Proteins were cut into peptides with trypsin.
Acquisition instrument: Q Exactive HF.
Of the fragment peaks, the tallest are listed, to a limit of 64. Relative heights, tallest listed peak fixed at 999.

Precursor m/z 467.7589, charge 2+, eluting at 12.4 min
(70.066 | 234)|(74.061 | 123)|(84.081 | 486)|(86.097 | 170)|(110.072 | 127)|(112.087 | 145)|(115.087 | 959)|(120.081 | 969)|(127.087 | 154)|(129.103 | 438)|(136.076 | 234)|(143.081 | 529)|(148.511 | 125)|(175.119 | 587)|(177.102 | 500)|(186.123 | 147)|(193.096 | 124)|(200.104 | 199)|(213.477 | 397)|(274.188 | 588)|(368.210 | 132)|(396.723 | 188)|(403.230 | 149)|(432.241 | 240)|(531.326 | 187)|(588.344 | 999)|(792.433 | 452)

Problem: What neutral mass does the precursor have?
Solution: The neutral mass is 933.503 Da, from (m/z − 1.00728) × 2.

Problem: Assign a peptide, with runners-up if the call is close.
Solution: AAGFGKEVR [0.99]

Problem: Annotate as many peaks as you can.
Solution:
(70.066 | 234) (?)|(74.061 | 123) (?)|(84.081 | 486) (immonium K-NH3)|(86.097 | 170) (?)|(110.072 | 127) (?)|(112.087 | 145) (immonium R-NH3)|(115.087 | 959) (a2)|(120.081 | 969) (immonium F)|(127.087 | 154) (?)|(129.103 | 438) (?)|(136.076 | 234) (?)|(143.081 | 529) (b2)|(148.511 | 125) (?)|(175.119 | 587) (y1)|(177.102 | 500) (?)|(186.123 | 147) (int. GK)|(193.096 | 124) (?)|(200.104 | 199) (b3)|(213.477 | 397) (?)|(274.188 | 588) (y2)|(368.210 | 132) (y6^2)|(396.723 | 188) (y7^2)|(403.230 | 149) (y3)|(432.241 | 240) (y8^2)|(531.326 | 187) (y4)|(588.344 | 999) (y5)|(792.433 | 452) (y7)